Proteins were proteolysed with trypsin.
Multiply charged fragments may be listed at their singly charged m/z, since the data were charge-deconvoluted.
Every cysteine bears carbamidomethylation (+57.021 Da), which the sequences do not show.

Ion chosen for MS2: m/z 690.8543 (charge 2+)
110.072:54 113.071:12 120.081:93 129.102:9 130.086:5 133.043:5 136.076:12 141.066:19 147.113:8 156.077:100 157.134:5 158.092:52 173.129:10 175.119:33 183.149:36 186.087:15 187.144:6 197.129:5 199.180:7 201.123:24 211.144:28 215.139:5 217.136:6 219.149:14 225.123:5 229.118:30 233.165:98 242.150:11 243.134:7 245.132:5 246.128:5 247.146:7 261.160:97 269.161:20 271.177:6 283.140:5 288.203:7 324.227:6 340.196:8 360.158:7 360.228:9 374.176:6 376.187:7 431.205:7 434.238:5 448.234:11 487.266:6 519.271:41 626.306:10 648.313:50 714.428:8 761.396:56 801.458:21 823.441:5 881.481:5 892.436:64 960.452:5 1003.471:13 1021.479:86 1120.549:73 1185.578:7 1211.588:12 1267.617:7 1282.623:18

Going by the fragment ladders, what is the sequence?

Converting the precursor at m/z 690.8543 (2+) to neutral mass gives 1379.694 Da.

y series, C-terminal end first, starting from the mass of water plus a proton (19.018):
y1 175.119: +156.101 = R
y2 288.203: +113.084 = L/I
y3 448.234: +160.031 = C(+57.02)
y4 519.271: +71.037 = A
y5 648.313: +129.042 = E
y6 761.396: +113.083 = L/I
y7 892.436: +131.040 = M
y8 1021.479: +129.043 = E
y9 1120.549: +99.070 = V
y10 1267.617: +147.068 = F
End of the y ladder to MH+: 113.08 = L/I

Reading the b ions from the N-terminus, with a proton (1.007) as the start:
b2 261.160: +260.153 = a gap that fits F + L/I (order open)
b3 360.228: +99.068 = V

The peptide assignment is LFVEMLEACLR, for which the calculated mass is 1379.694 Da. The steps do not tell L from I, so the letters chosen there are not shown by the ladders.

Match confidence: confident
Peak assignments: 120.081 [imm(F)], 133.043 [imm(C(cam))], 158.092 [y1-NH3], 175.119 [y1], 201.123 [internal VE-CO], 215.139 [internal LE-CO], 217.136 [internal ML-CO], 219.149 [internal FV-CO], 225.123 [internal LE-H2O], 229.118 [internal VE], 233.165 [a2], 243.134 [internal LE], 245.132 [internal ML], 247.146 [internal FV], 261.160 [b2], 271.177 [y2-NH3], 288.203 [y2], 360.158 [internal VEM], 360.228 [b3], 374.176 [internal EML], 376.187 [internal FVE], 431.205 [y3-NH3], 448.234 [y3], 519.271 [y4], 648.313 [y5], 761.396 [y6], 892.436 [y7], 1003.471 [y8-H2O], 1021.479 [y8], 1120.549 [y9], 1267.617 [y10]